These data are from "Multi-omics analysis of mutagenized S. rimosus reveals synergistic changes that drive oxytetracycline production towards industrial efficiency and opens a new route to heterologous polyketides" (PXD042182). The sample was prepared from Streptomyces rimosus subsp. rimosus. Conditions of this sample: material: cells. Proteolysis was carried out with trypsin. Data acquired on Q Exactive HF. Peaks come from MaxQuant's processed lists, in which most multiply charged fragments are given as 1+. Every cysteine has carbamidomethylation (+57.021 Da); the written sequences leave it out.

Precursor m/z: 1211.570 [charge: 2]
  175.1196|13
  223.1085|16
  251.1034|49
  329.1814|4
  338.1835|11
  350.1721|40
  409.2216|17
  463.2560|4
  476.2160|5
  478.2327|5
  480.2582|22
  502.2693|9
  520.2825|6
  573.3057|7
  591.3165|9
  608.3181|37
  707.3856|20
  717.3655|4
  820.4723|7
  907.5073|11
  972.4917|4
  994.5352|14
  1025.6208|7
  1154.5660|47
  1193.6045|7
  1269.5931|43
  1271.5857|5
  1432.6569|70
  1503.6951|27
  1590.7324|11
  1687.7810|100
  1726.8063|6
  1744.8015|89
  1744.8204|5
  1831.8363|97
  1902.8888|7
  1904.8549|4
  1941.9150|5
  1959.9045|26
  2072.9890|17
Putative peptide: SYVLGASGPSAYDCSSLVQAAYR
Reliability: 99%
Alternative assignments: none
Calculated monoisotopic mass: 2421.1271 Da; Matched intensity: 95%; Protein's organism: Streptomyces rimosus; Order taken from the database: S1-Y2
Fragment matches: 1687.7810 = y15, 1831.8363 = y17, 1744.8015 = y16, 1432.6569 = y12, 251.1034 = b2, 1154.5660 = y10, 1269.5931 = y11, 350.1721 = b3, 608.3181 = y5, 1503.6951 = y13, 1959.9045 = y19, 480.2582 = y4, 707.3856 = y6, 409.2216 = y3, 2072.9890 = y20, 223.1085 = a2, 994.5352 = y9, 175.1196 = y1, 338.1835 = y2, 1590.7324 = y14, 907.5073 = y8, 502.2693 = b5-H2O, 591.3165 = b6, 1902.8888 = y18, 820.4723 = y7, 573.3057 = b6-H2O, 520.2825 = b5, 1726.8063 = y16-H2O, 329.1814 = internal LGAS, 717.3655 = b8-H2O, 463.2560 = b4